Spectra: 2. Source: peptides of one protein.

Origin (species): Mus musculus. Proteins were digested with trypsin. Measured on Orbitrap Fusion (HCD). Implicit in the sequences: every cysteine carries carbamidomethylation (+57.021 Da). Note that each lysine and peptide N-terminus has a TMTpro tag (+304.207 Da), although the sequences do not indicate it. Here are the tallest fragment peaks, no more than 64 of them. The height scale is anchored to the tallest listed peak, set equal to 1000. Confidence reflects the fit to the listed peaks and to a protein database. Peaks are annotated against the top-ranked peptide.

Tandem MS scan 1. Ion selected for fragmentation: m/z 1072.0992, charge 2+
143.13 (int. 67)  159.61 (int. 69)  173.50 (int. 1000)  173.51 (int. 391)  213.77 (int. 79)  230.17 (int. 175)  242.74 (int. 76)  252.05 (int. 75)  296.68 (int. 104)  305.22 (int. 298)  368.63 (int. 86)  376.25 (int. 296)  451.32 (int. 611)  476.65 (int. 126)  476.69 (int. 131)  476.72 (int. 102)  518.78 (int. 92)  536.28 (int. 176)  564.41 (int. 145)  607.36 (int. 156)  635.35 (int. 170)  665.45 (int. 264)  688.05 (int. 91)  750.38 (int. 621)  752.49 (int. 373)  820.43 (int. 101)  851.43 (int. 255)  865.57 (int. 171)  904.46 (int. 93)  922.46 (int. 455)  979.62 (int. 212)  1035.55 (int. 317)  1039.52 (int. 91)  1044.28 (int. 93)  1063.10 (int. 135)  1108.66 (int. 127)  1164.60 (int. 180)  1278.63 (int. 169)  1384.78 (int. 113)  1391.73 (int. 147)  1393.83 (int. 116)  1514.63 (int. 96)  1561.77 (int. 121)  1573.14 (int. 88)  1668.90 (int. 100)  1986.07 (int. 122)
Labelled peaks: 451.32 y1 +K; 564.41 y2 +L; 665.45 y3 +T; 752.49 y4 +S; 865.57 y5 +L; 979.62 y6 +N; 1108.66 y7 +E; 1393.83 y10 +TAL; 376.25 b1 +A; 536.28 b2 +C; 635.35 b3 +V; 750.38 b4 +D; 851.43 b5 +T; 922.46 b6 +A; 1035.55 b7 +L; 1164.60 b8 +E; 1278.63 b9 +N; 1391.73 b10 +L; 904.46 b6-H2O; 607.36 a3; 1063.10 parent-H2O++; 305.22 intact tag
Possible peptides:
* ACVDTALENLSTLK - confident, 99%

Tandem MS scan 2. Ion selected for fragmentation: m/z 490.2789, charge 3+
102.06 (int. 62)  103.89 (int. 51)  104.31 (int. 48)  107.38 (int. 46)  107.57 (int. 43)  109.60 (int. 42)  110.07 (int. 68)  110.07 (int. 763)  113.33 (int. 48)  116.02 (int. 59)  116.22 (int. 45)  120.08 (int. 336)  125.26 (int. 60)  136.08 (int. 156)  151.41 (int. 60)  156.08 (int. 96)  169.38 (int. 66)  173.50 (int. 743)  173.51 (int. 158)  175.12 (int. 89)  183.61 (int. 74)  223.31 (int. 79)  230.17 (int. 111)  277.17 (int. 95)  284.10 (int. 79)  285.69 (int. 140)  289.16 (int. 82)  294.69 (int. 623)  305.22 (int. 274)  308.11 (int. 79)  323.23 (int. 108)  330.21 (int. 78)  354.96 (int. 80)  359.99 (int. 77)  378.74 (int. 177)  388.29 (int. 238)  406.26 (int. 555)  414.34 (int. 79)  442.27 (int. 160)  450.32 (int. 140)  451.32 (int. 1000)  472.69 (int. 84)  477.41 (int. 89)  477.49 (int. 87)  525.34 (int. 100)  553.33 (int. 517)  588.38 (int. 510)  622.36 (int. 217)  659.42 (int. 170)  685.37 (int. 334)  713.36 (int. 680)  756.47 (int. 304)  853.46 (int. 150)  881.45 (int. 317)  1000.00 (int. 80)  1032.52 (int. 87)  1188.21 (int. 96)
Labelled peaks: 451.32 y1 +K; 588.38 y2 +H; 294.69 y2++; 659.42 y3 +A; 330.21 y3++; 756.47 y4 +P; 378.74 y4++; 406.26 b1 +T; 553.33 b2 +F; 713.36 b3 +C; 881.45 b5 +PA; 525.34 a2; 685.37 a3; 853.46 a5; 308.11 internal-FC; 110.07 imm(H); 120.08 imm(F); 305.22 intact tag
Possible peptides:
* TFCPAHK - confident, 99%

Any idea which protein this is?
Fatty acid synthase (Fasn, P19096).